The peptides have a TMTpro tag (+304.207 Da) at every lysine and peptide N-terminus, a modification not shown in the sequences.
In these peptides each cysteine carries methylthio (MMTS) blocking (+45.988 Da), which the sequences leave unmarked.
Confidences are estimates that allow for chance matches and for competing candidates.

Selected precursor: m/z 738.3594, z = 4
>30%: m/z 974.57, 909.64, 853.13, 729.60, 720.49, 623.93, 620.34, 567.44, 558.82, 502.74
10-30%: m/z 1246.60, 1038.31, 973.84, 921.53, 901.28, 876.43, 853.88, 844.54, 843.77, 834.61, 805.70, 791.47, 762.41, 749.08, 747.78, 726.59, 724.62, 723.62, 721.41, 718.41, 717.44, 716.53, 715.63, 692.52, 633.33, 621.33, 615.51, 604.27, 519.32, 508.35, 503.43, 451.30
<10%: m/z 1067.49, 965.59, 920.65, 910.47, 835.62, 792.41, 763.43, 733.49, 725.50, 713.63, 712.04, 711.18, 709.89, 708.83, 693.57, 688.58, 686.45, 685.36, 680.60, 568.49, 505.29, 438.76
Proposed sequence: AEQENQELPDEGTLEETLTNETR (prob. 99%)
Bonds covered: 11 of 22
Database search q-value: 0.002
Protein: Lipopolysaccharide-responsive and beige-like anchor protein (LRBA, P50851)
Location: 1021-1043
Organism: Homo sapiens
Residues whose order the peaks leave open: A1-E2, P9-E16, N20-R23
Assigned peaks: 438.76 b5^2; 502.74 b6^2; 505.29 b2; 519.32 y4; 567.44 b7^2; 620.34 y5; 621.33 y5+i; 623.93 b8^2; 633.33 b3; 733.49 y6; 762.41 b4; 763.43 b4+i; 834.61 y7; 853.13 y15^2; 876.43 b5; 909.64 y16^2; 1038.31 y18^2; 1246.60 b8

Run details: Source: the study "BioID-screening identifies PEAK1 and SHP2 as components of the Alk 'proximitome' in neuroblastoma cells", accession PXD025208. Sample organism: Homo sapiens. Recorded for this sample: strain: neuroblastoma cell line expressing inducible ALK-BirA*; material: cells; extract: streptavidin pull-down of biotinylated proteins. Enzymatic digestion was performed using trypsin. Fragmentation: CID; instrument: Orbitrap Fusion Lumos. Fragment masses are of low resolution, good to about 0.5 m/z.